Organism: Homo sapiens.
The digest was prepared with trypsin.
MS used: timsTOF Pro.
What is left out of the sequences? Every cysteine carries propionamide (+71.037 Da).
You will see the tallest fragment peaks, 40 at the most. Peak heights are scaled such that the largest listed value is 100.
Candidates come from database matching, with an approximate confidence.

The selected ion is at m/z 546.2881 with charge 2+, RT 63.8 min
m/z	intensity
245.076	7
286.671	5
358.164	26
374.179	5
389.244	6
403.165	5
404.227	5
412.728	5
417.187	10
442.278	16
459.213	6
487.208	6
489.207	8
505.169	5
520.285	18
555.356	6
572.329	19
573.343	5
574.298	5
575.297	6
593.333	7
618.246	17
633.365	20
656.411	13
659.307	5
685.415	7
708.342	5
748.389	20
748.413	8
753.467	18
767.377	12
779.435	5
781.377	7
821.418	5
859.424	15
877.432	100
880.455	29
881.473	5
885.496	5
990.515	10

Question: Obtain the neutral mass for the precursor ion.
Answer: 1090.562 Da, calculated as (m/z − 1.00728) × 2.

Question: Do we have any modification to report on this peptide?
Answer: No.

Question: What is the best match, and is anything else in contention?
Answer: TIEDIMELK, probability 99%

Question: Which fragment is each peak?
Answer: 389.244 = y3, 520.285 = y4, 633.365 = y5, 748.389 = y6, 877.432 = y7, 990.515 = y8, 459.213 = b4, 859.424 = y7-H2O, 245.076 = int(ED), 358.164 = int(IED)

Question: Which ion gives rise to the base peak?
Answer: The peak at m/z 877.432 is the ion y7, which here means the last 7 residues (EDIMELK), charge 1+.

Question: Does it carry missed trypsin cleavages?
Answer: Count: 0.